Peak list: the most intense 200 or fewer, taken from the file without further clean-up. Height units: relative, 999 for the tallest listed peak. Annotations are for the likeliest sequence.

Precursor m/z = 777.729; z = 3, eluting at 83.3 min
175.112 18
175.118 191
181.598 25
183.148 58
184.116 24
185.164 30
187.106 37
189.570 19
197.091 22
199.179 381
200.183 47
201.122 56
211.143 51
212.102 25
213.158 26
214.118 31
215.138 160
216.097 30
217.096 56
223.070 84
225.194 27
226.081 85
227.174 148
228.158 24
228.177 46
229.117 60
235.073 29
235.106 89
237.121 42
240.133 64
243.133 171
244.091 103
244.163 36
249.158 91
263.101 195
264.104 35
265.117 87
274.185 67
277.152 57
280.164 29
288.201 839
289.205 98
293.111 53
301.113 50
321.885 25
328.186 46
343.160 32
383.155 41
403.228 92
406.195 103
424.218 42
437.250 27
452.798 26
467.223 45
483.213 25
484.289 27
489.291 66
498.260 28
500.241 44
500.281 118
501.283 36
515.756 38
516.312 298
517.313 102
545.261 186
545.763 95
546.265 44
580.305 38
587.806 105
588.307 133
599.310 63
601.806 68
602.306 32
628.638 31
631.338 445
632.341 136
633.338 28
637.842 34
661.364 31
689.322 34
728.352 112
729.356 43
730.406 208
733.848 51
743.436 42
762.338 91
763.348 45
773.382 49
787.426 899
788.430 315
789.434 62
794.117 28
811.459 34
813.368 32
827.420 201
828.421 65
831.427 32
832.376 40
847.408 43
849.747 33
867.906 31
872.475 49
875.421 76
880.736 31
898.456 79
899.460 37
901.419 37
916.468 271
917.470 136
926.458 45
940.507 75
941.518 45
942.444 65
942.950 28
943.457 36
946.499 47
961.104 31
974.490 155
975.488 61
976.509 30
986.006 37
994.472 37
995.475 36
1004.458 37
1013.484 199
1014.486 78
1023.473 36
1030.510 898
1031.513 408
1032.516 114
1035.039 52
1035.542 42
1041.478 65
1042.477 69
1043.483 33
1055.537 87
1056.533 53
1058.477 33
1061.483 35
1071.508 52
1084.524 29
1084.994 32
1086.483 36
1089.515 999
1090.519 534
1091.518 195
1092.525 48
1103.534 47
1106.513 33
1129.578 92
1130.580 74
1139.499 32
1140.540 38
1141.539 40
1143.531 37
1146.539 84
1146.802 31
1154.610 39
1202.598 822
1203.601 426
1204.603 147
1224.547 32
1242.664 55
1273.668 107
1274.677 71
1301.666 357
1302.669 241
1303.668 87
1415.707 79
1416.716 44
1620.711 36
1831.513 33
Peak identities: y1 175.12 | y2 288.20 | y3 403.23 | y4 516.31 | y5 631.34 | y6 730.41 | y7 787.43 | y8 916.47 | y9 1030.51 | y9^2+ 515.76 | y10 1129.58 | y11 1242.66 | y18^2+ 1035.04 | b2 263.10 | b6 762.34 | b7 875.42 | b8 974.49 | b9 1089.52 | b9^2+ 545.26 | b10 1202.60 | b10^2+ 601.81 | b11 1301.67 | b12 1415.71 | y8-H2O 898.46 | y9-NH3 1013.48 | y17-H2O^2+ 976.51 | b9-H2O 1071.51 | a2 235.11 | a8 946.50 | a11 1273.67 | internal LV-CO 185.16 | internal VE-CO 201.12 | internal LV 213.16 | internal VN 214.12 | internal NE-CO 216.10 | internal NE-H2O 226.08 | internal VE 229.12 | internal NE 244.09 | internal NEG 301.11 | internal LVD 328.19 | internal VNE 343.16 | internal VEDR 500.24 | b2 isotope 264.10 | y2 isotope 289.21 | y4 isotope 517.31 | b9^2+ isotope 545.76 | b9^2+ 2nd isotope 546.27 | b10^2+ isotope 602.31 | y5 isotope 632.34 | b6 isotope 763.35 | y7 isotope 788.43 | y7 2nd isotope 789.43 | y8-H2O isotope 899.46 | y8 isotope 917.47 | b8 isotope 975.49 | y9-NH3 isotope 1014.49 | y9 isotope 1031.51 | y9 2nd isotope 1032.52 | y18^2+ isotope 1035.54 | b9 isotope 1090.52 | b9 2nd isotope 1091.52 | b9 3rd isotope 1092.53 | y10 isotope 1130.58 | b10 isotope 1203.60 | b10 2nd isotope 1204.60 | a11 isotope 1274.68 | b11 isotope 1302.67 | b11 2nd isotope 1303.67 | b12 isotope 1416.72
Candidate: FDVEDRLVDLVNEGVDLDIR [very high]
Chemical formula: C101H163N27O36
Bond coverage: 15 of 19
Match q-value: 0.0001
Precursor neutral mass: 2330.165 Da

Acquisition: Proteins were cut into peptides with trypsin. Acquisition: HCD on Orbitrap Fusion Lumos.